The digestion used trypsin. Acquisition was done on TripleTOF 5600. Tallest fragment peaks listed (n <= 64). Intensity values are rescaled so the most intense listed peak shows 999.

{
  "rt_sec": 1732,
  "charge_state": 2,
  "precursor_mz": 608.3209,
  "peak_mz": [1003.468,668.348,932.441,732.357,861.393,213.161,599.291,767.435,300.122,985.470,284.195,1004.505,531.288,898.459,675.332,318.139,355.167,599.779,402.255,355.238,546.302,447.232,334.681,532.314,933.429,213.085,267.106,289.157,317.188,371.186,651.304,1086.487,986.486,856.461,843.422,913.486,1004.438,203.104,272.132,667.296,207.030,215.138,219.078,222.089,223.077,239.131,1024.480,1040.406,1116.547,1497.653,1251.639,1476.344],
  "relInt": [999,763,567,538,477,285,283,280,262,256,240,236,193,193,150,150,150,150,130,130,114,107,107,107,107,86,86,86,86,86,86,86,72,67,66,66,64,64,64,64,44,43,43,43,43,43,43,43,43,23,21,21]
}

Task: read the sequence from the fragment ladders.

The precursor m/z of 608.3209 at charge 2+ translates to a neutral mass of 1214.627 Da.

The y ladder begins at 19.018 (water plus a proton) and is read from the C-terminus:
y? 447.232: +428.214 = a gap of unknown composition
y? 546.302: +99.070 = V
y? 675.332: +129.030 = E
y? 732.357: +57.025 = G
y? 861.393: +129.036 = E
y? 932.441: +71.048 = A
y? 1003.468: +71.027 = A
y? 1116.547: +113.079 = L/I
Spacing between the final y ion and MH+: 99.09 = V

Beginning at a proton (1.007), read the b ions from the N-terminus:
b2 213.161: +212.154 = a gap (could be L/I + V, in either order)
b3 284.195: +71.034 = A
b4 355.238: +71.043 = A

Putting the steps together: VLAAEGEV(428.214 Da). This is not a full sequence. Each L may be isoleucine.

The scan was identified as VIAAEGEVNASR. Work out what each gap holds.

NASR accounts for the 428.214 gap (calc. 428.213).
The whole peptide comes to 1214.626 Da, against 1214.627 measured.

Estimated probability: 99%
Labelled peaks:
m/z 213.161: b2
m/z 284.195: b3
m/z 355.238: b4
m/z 447.232: y4
m/z 546.302: y5
m/z 675.332: y6
m/z 732.357: y7
m/z 861.393: y8
m/z 932.441: y9
m/z 985.470: y10-H2O
m/z 1003.468: y10
m/z 1024.480: b11-NH3
m/z 1116.547: y11